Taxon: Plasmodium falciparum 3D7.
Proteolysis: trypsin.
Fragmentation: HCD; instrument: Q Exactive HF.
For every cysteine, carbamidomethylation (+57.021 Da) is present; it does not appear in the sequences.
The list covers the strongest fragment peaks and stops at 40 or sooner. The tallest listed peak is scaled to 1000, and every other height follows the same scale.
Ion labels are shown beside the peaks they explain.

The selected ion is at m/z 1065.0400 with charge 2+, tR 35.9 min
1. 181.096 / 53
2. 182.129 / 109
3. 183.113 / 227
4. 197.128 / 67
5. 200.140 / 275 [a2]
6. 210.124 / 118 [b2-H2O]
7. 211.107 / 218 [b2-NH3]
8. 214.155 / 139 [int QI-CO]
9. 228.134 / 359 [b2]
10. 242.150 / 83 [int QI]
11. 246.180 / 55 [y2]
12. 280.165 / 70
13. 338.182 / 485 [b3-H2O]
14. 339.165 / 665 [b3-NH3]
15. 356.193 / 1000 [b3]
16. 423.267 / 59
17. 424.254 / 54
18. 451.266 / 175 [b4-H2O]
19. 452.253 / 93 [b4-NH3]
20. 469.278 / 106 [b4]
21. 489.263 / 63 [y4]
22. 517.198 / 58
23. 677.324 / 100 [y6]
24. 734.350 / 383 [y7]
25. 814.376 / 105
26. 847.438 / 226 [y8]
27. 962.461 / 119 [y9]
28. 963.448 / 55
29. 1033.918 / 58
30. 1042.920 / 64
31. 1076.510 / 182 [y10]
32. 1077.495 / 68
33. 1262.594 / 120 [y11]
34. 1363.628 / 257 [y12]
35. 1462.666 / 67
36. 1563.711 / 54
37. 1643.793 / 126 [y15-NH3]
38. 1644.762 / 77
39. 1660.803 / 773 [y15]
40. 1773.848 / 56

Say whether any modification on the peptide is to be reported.
Modifications to report: none.

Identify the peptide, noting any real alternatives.
QVQIPTVTWNDIGGMNEVK
Probability correct: 0.99

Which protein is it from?
Putative cell division cycle ATPase (PF07_0047, P46468), residues 925 to 943.

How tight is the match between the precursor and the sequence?
The error is +1.5 ppm, given a calculated m/z of 1065.0384.

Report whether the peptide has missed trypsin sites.
The peptide contains none.